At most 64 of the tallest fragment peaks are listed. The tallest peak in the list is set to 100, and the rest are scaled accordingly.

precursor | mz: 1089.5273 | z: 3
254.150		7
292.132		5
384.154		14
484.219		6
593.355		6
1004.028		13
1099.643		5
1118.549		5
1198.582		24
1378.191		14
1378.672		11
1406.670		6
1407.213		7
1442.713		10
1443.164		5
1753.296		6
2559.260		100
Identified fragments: 593.355 y4, 1198.582 y19^2, 2559.260 y20, 1378.191 y22^2, 1406.670 y23^2, 384.154 b3, 254.150 int(GPV), 292.132 int(GYA)
Interpretation: YGYAGPVYC[Carbamidomethyl]TEPTMLLMEILQQDYVRR - 60%
Observed mass: 3265.560 Da

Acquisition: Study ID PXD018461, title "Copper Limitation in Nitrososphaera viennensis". The sample originates from Nitrososphaera viennensis EN76. Peptides were generated by digestion with trypsin. The instrument was Q Exactive Plus. Fragments with a clear isotope pattern were recalculated as singly charged ions.